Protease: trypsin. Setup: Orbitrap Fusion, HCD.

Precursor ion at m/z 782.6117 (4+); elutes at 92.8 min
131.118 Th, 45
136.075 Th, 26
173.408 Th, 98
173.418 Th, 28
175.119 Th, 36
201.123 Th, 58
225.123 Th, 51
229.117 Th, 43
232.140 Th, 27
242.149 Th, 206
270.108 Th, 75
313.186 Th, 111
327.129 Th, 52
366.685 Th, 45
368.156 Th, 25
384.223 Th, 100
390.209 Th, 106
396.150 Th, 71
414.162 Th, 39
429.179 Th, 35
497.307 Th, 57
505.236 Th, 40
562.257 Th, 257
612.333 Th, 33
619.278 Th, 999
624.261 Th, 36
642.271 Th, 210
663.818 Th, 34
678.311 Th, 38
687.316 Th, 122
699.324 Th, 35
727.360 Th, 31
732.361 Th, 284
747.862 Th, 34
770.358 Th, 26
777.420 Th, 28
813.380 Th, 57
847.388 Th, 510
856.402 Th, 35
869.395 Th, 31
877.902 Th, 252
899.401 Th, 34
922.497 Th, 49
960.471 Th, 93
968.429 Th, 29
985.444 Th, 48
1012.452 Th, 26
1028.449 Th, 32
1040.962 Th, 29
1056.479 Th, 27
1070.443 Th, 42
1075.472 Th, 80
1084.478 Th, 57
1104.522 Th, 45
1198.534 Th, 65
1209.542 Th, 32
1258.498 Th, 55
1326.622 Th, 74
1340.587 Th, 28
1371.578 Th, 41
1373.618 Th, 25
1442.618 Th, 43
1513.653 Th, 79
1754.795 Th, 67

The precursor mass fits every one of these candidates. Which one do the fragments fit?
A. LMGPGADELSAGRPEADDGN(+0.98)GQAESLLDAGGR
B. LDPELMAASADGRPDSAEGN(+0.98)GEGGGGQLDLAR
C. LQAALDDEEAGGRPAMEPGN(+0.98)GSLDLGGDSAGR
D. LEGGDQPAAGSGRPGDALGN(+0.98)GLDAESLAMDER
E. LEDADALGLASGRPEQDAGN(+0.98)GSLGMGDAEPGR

LQAALDDEEAGGRPAMEPGN(+0.98)GSLDLGGDSAGR (C).

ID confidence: strong
Peak labels: 175.12: y1, 232.14: y2, 390.21: y4, 505.24: y5, 562.26: y6, 619.28: y7, 732.36: y8, 366.69: y8++, 847.39: y9, 960.47: y10, 1104.52: y12, 1373.62: y15, 687.32: y15++, 242.15: b2, 313.19: b3, 384.22: b4, 497.31: b5, 612.33: b6, 727.36: b7, 856.40: b8, 985.44: b9, 1056.48: b10, 1326.62: b13, 663.82: b13++, 747.86: b15++, 813.38: b16++, 1754.80: b17, 877.90: b17++, 1012.45: b20++, 1040.96: b21++, 1084.48: b22++, 1198.53: b24++, 678.31: y15-H2O++, 225.12: b2-NH3, 869.40: b17-NH3++, 1075.47: b22-H2O++, 201.12: int(SL), 229.12: int(LD), 270.11: int(PGN(+0.98)), 327.13: int(PGN(+0.98)G), 414.16: int(PGN(+0.98)GS), 429.18: int(PAME)